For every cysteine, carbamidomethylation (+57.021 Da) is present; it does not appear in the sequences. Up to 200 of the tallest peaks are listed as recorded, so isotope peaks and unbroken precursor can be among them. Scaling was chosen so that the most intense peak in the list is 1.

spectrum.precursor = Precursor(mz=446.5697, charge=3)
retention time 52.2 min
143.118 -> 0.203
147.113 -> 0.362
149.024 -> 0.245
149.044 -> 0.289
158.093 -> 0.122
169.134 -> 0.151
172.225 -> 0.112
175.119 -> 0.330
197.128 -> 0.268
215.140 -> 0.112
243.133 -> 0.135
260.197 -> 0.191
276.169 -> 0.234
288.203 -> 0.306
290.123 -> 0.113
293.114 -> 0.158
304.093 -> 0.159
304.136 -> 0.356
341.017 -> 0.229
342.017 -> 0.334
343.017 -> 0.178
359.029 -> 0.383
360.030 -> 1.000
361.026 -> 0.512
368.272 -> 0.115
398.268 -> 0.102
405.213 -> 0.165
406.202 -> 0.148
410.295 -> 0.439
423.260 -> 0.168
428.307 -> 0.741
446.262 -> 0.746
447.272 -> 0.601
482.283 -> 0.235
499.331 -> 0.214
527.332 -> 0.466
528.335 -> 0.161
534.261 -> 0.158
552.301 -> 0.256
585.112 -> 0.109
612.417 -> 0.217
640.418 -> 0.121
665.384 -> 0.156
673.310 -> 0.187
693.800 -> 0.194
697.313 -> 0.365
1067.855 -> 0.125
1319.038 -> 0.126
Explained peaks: 147.113 [y1+ +K], 260.197 [y2+ +I], 423.260 [y3+ +Y], 552.301 [y4+ +E], 665.384 [y5+ +I], 673.310 [b6+]
Leading candidate: DNKDSLIEYIK [probable]
Monoisotopic mass: 1336.6874 Da; Precursor error: -0.1 ppm; Matched intensity: 10%; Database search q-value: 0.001; From protein: Carboxypeptidase M (CPM, A7MBD9); Residues: 298-308; Order not fixed by the main ion series: D1-L6

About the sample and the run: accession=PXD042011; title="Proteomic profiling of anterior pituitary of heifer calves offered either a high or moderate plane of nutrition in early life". The biological material was derived from Bos taurus. Proteolysis: trypsin. Peptides were fragmented with HCD and the spectra were recorded on Q Exactive HF.